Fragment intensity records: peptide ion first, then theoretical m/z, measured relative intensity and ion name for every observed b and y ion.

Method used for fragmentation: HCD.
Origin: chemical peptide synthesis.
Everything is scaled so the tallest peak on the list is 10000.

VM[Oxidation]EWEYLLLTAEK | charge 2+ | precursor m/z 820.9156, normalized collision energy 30
147.113:1100 "y(1)"
247.111:10000 "b(2)"
276.155:1000 "y(2)"
347.193:3101 "y(3)"
376.154:6699 "b(3)"
448.240:5801 "y(4)"
561.324:4900 "y(5)"
562.233:1899 "b(4)"
674.408:5200 "y(6)"
691.276:900 "b(5)"
771.381:1000 "y(12)++"
787.492:3501 "y(7)"
950.556:6299 "y(8)"
967.423:900 "b(7)"
1079.598:6499 "y(9)"
1265.678:6001 "y(10)"
1394.720:8398 "y(11)"

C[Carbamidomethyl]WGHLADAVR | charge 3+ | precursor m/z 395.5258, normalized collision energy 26
175.119:1700 "y(1)"
271.102:1801 "b(4)++"
274.187:1200 "y(2)"
322.690:300 "y(6)++"
327.644:1300 "b(5)++"
345.224:3999 "y(3)"
347.117:600 "b(2)"
363.163:800 "b(6)++"
391.219:2700 "y(7)++"
404.139:200 "b(3)"
419.730:9302 "y(8)++"
420.677:300 "b(7)++"
460.251:7700 "y(4)"
512.770:2300 "y(9)++"
531.289:10000 "y(5)"
541.198:5098 "b(4)"
644.373:4600 "y(6)"
654.282:200 "b(5)"
838.453:300 "y(8)"

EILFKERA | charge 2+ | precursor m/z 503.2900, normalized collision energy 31
243.134:3701 "b(2)"
246.156:800 "y(2)"
325.685:2200 "y(5)++"
356.218:700 "b(3)"
375.199:2200 "y(3)"
382.227:3701 "y(6)++"
438.769:1100 "y(7)++"
458.766:1200 "b(7)++"
503.294:10000 "y(4)"
650.362:9600 "y(5)"
763.446:9399 "y(6)"

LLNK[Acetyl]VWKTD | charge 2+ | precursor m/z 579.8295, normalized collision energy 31
134.045:900 "y(1)"
227.175:4900 "b(2)"
235.092:5601 "y(2)"
341.218:1200 "b(3)"
363.187:7300 "y(3)"
409.724:600 "y(6)++"
466.745:1200 "y(7)++"
511.324:3999 "b(4)"
513.311:400 "b(8)++"
523.287:500 "y(8)++"
549.267:7300 "y(4)"
610.392:2300 "b(5)"
648.335:4299 "y(5)"
796.472:1300 "b(6)"
818.441:2800 "y(6)"
932.484:10000 "y(7)"
1025.614:200 "b(8)"
1045.568:2000 "y(8)"

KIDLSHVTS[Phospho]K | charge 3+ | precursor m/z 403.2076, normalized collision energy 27
147.113:2581 "y(1)"
242.186:2581 "b(2)"
347.698:10000 "b(6)++"
357.213:4193 "b(3)"
397.232:2904 "b(7)++"
557.329:3870 "b(5)"
651.286:1935 "y(5)"
694.388:6126 "b(6)"

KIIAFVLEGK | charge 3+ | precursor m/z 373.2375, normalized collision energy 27
147.113:2000 "y(1)"
204.134:6899 "y(2)"
223.634:1100 "y(4)++"
242.186:300 "b(2)"
273.168:100 "y(5)++"
333.177:3799 "y(3)"
355.270:800 "b(3)"
426.307:3899 "b(4)"
446.261:10000 "y(4)"
545.329:2100 "y(5)"
573.376:6899 "b(5)"
672.444:1500 "b(6)"
692.398:300 "y(6)"
763.435:200 "y(7)"

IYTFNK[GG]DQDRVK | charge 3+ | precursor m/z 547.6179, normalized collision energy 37
147.113:3301 "y(1)"
246.181:1000 "y(2)"
277.155:2800 "b(2)"
402.282:4800 "y(3)"
501.770:2200 "y(7)++"
517.309:2200 "y(4)"
558.791:5098 "y(8)++"
632.326:3601 "y(9)++"
645.368:7402 "y(5)"
682.849:4700 "y(10)++"
760.395:10000 "y(6)"
764.381:1700 "y(11)++"
1002.533:5298 "y(7)"
1116.576:7598 "y(8)"
1263.644:2100 "y(9)"